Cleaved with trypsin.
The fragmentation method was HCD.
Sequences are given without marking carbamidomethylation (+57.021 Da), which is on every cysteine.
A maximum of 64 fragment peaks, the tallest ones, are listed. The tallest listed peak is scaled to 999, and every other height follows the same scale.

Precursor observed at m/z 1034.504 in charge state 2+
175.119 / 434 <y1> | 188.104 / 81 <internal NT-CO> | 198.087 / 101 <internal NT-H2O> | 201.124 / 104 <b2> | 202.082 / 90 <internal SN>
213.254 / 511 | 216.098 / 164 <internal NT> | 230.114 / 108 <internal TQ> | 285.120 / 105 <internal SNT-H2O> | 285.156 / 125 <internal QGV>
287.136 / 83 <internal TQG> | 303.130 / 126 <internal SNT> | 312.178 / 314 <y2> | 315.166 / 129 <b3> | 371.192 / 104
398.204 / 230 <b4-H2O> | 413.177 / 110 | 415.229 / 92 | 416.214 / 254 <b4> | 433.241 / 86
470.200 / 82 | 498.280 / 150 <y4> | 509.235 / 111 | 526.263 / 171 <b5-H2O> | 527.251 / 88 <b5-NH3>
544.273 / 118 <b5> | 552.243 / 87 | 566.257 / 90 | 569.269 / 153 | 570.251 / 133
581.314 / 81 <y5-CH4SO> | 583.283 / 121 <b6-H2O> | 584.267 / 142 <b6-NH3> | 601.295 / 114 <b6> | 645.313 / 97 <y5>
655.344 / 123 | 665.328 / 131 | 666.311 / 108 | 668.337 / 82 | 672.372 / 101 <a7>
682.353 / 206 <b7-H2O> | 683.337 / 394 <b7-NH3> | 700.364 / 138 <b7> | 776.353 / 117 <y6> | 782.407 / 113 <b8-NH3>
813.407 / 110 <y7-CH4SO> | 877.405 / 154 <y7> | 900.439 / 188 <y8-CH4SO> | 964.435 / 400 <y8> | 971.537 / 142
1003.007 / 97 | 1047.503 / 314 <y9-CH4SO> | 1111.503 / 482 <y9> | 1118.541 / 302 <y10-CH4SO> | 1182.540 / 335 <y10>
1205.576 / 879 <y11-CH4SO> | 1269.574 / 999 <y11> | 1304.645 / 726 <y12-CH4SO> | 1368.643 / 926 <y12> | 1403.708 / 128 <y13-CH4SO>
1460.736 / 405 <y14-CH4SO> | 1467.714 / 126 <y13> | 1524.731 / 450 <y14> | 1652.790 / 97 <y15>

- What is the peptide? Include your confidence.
  1) LSNTQGVVSAFSTMM[Oxidation]SVHR - good, 95%
2) LSNTQGVVSAFSTM[Oxidation]MSVHR - speculative, 5%
These differ only in where the modification sits.

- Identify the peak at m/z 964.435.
  m/z 964.435 is due to y8, that is, the last 8 residues (STMMSVHR), charge 1+.

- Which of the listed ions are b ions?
  b2, b3, b4, b5, b6 and b7.

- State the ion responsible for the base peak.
  m/z 1269.574 represents y11, namely the last 11 residues (SAFSTMMSVHR), charge 1+.